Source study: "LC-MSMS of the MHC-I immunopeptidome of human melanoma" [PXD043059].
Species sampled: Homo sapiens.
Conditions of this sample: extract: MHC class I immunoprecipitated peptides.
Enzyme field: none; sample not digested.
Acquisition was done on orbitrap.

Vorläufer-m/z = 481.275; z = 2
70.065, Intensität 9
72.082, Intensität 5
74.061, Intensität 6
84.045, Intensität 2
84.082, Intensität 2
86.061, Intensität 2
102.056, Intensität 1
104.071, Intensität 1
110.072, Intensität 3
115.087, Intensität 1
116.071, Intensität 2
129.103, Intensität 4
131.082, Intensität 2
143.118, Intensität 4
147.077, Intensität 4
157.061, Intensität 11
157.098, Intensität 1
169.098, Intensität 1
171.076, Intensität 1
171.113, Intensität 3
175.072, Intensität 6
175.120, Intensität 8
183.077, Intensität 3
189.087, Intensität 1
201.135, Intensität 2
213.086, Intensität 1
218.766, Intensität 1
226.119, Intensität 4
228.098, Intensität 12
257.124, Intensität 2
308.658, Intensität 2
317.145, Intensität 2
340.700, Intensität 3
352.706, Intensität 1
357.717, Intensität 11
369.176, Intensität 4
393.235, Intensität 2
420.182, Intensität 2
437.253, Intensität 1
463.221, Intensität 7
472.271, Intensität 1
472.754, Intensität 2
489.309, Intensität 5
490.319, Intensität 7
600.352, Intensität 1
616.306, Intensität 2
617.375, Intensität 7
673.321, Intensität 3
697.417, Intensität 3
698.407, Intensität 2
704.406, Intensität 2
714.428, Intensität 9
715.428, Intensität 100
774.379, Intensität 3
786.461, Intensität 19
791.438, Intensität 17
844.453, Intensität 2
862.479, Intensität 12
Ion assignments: 175.120 -> y1+; 617.375 -> y5+; 704.406 -> y6+; 352.706 -> y6++; 791.438 -> y7+; 862.479 -> y8+; 171.113 -> b2+; 600.352 -> y5-NH3+; 143.118 -> a2+; 472.271 -> prec-H2O++; 72.082 -> imm(V); 84.082 -> imm(K-NH3)
Sequence: VASSKINSR
Probability: 98%
Mods: none | Calculated monoisotopic mass: 960.5352 Da | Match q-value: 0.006 | Species: Homo sapiens | Precursor neutral mass: 960.535 Da